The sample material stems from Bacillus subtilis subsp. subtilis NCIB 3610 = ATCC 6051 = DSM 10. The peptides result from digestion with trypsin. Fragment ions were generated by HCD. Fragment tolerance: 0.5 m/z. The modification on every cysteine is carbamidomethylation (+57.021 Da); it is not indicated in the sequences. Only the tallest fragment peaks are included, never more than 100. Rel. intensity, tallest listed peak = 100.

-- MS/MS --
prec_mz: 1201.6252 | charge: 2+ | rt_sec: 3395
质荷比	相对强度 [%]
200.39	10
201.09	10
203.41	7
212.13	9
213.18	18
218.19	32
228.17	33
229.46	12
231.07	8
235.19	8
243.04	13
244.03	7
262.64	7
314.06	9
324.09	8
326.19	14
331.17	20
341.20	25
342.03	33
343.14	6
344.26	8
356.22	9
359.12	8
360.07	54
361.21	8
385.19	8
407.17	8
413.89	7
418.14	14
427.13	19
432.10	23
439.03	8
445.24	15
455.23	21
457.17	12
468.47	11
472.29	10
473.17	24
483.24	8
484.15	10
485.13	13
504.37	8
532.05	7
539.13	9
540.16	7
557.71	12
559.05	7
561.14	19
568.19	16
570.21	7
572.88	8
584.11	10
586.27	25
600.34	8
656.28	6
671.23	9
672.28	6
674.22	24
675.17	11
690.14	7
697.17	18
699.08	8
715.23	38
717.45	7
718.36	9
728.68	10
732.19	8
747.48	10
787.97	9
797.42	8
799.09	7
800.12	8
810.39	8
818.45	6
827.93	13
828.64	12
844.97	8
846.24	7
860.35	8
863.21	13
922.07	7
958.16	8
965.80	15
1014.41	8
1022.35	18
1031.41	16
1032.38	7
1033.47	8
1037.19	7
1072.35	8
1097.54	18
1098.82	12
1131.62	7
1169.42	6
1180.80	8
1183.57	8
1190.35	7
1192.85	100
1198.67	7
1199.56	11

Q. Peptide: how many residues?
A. It contains 21 residues.

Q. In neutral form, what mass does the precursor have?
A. Subtract 1.00728 from the m/z and multiply the result by 2: 2401.236 Da.

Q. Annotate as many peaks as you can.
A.
y2 +AK	218.19
y3 +I	331.17
y4 +T	432.10
y5 +E	561.14
y6 +L	674.22
y8 +AD	860.35
y14++	787.97
b2 +ET	231.07
b3 +E	360.07
b4 +I	473.17
b5 +L	586.27
b6 +E	715.23
y2-NH3	201.09
y3-NH3	314.06
y6-H2O	656.28
y11-H2O	1199.56
b3-H2O	342.03
b4-H2O	455.23
b5-H2O	568.19
b6-H2O	697.17
b7-H2O	810.39
a4	445.24
precursor-H2O++	1192.85
b3 M+1	361.21
y6 M+1	675.17

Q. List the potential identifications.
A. ETEILEILDENSRADLETIAK, very high, 99%

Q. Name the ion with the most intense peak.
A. It is precursor-H2O++ at m/z 1192.85: the whole peptide after loss of water.